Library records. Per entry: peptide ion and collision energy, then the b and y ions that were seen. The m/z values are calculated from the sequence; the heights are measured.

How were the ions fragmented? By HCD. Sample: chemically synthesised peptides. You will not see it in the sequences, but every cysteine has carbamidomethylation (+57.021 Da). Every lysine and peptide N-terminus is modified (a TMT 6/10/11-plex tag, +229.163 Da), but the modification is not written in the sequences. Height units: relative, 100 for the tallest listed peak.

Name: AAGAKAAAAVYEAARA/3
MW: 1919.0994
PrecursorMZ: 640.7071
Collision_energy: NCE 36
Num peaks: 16
301.207 49 b1
372.244 66 b2
388.230 14 y4
429.284 37 b5 2+
464.803 41 b6 2+
500.321 67 b7 2+
535.840 100 b8 2+
710.909 11 y12 2+
766.945 46 b12 2+
774.938 25 y14 2+
802.464 36 b13 2+
810.457 47 y15 2+
850.442 26 y8
921.479 23 y9
992.516 23 y10
1063.553 18 y11

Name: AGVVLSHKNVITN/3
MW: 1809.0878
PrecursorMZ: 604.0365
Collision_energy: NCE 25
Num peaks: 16
133.061 17 y1
234.108 42 y2
347.193 17 y3
447.274 25 b7 2+
457.297 8 b3
527.814 33 y7 2+
556.366 42 b4
571.330 25 y8 2+
625.903 100 b8 2+
669.450 25 b5
682.924 17 b9 2+
732.459 50 b10 2+
756.482 25 b6
789.001 50 b11 2+
839.524 8 b12 2+
917.562 25 y6

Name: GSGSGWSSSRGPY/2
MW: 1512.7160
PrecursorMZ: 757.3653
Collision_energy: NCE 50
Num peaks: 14
182.081 6 y1
279.134 100 y2
287.192 38 b1
336.155 26 y3
374.224 26 b2
431.245 29 b3
492.257 8 y4
518.277 47 b4
542.246 5 y10 2+
575.299 98 b5
666.321 5 y6
753.353 7 y7
761.378 20 b6
848.410 9 b7

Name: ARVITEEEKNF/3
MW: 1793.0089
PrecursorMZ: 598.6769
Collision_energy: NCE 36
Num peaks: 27
166.086 24 y1
229.158 41 b2 2+
278.692 14 b3 2+
280.129 17 y2
301.207 8 b1
335.234 9 b4 2+
385.758 20 b5 2+
450.279 62 b6 2+
457.308 12 b2
514.801 88 b7 2+
556.377 8 b3
579.322 76 b8 2+
637.387 100 y3
669.461 15 b4
747.412 20 y10 2+
757.951 30 b9 2+
766.430 86 y4
770.509 11 b5
814.972 18 b10 2+
895.472 71 y5
899.551 30 b6
1024.515 44 y6
1028.594 32 b7
1125.562 41 y7
1157.636 55 b8
1238.647 14 y8
1337.715 9 y9

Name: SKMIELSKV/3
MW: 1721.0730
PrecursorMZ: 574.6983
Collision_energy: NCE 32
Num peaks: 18
317.202 6 b1
337.734 21 b2 2+
402.755 7 y5 2+
403.254 54 b3 2+
459.796 58 b4 2+
475.344 12 y2
524.317 100 b5 2+
524.817 64 y7 2+
562.376 50 y3
580.859 44 b6 2+
624.375 8 b7 2+
675.460 49 y4
703.446 14 y8 2+
804.503 43 y5
805.501 20 b3
917.587 13 y6
918.585 7 b4
1048.627 7 y7

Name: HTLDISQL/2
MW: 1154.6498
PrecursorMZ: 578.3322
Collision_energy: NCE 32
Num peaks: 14
132.102 4 y1
260.160 11 y2
347.193 10 y3
348.698 87 b4 2+
367.229 9 b1
405.240 23 b5 2+
448.756 27 b6 2+
468.277 11 b2
512.785 14 b7 2+
581.361 15 b3
696.388 100 b4
809.472 45 b5
896.504 31 b6
1024.562 5 b7